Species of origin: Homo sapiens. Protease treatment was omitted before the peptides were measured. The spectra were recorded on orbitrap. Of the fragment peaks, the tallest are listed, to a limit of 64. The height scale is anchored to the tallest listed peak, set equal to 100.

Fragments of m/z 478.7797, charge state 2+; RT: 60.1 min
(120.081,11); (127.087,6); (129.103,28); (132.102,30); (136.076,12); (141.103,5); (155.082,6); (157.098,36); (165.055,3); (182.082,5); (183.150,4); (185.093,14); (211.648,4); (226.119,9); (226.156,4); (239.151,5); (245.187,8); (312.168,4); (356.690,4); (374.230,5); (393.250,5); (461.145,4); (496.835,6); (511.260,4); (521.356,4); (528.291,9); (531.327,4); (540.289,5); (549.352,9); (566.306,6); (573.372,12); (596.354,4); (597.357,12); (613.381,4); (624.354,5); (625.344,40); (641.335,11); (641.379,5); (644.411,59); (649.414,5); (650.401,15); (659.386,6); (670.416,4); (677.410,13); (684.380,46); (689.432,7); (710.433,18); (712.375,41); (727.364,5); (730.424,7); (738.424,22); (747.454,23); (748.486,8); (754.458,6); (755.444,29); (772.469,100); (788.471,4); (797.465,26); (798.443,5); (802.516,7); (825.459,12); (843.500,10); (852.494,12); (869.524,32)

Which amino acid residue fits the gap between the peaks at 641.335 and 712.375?
The interval measures 71.040 and matches alanine (A), residue mass 71.037.

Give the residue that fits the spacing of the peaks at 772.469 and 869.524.
Measured gap 97.055 versus residue mass 97.053: a match to proline (P).

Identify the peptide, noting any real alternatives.
SPQARTALL
Certainty: 0.99

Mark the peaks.
132.102 is y1; 245.187 is y2; 573.372 is y5; 644.411 is y6; 772.469 is y7; 869.524 is y8; 185.093 is b2; 540.289 is b5; 641.335 is b6; 712.375 is b7; 356.690 is b7++; 825.459 is b8; 754.458 is y7-H2O; 755.444 is y7-NH3; 852.494 is y8-NH3; 312.168 is b6-H2O++; 157.098 is a2; 684.380 is a7; 797.465 is a8; 226.119 is internal PQ; 625.344 is internal PQARTA

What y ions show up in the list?
y1, y2, y5, y6, y7 and y8.

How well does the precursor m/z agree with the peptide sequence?
Against the calculated m/z of 478.7798, the error is -0.2 ppm.